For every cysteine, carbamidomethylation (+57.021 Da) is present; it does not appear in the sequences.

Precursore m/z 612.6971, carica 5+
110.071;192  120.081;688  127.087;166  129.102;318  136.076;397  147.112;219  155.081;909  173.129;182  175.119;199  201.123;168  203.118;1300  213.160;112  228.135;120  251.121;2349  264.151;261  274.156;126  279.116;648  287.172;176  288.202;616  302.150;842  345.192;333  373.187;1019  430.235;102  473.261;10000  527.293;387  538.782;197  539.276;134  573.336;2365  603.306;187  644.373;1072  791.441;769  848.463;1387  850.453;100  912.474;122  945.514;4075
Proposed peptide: VQAENDFGKGPEPDTIIGYSGEDLPSAPR, 0.60 or other, 0.40
Precursor neutral mass: 3058.449 Da
Fragment matches: y1 +R (175.119), y5 (527.293), y5²⁺ (264.151), b2 +VQ (228.135), immonium F (120.081), immonium Y (136.076)

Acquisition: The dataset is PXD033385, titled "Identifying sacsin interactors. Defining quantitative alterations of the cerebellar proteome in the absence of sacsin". Species listed for the study: Homo sapiens and Mus musculus. Conditions of this sample: strain: C57BL/6; material: cerebellum; genotype: wild type; extract: whole tissue lysate (8 M urea); method: Orbitrap Exploris 480. The sample was digested using trypsin. Ion dissociation was performed by HCD.